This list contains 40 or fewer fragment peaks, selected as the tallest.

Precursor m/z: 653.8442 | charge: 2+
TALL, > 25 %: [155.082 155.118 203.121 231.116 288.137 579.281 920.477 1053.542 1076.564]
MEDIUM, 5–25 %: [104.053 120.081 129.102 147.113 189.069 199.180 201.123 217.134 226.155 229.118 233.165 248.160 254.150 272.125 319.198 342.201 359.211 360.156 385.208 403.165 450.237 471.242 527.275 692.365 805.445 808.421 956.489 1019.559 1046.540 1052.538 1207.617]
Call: VMGVDLIEMATK
Reliability: confident, 99%
Calculated mass: 1305.6672 Da; Mass error: +5.0 ppm; Matched intensity: 63%; Backbone bonds with an ion: 11 of 11; Protein match: Pyrimidine-specific carbamoyl phosphate synthase-aspartate carbamoyl transferase (SMACR_00930, A0A8S8ZWV7); Position in protein: 1279-1290; Protein's organism: Sordaria macrospora; Order taken from the database: none
Peak annotations: 147.11: y1 +K; 248.16: y2 +T; 319.20: y3 +A; 450.24: y4 +M; 579.28: y5 +E; 692.37: y6 +I; 805.45: y7 +L; 920.48: y8 +D; 1076.56: y10 +GV; 1207.62: y11 +M; 231.12: b2 +VM; 288.14: b3 +G; 129.10: y1-H2O; 203.12: a2; 189.07: int(MG); 201.12: int(DL-CO); 229.12: int(DL); 272.13: int(GVD); 342.20: int(DLI); 385.21: int(GVDL); 403.17: int(MGVD); 471.24: int(DLIE); 104.05: imm(M)

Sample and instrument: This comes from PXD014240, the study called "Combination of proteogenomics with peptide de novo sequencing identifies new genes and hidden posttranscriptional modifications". Biological source: Sordaria macrospora. Experimental condition: strain: R19027 (wild type); genotype: wild type; genome: PRJNA391581; material: mycelium; time: 7 days; medium: BMM liquid medium; method: trypsin digestion, pH 8. Protease: trypsin.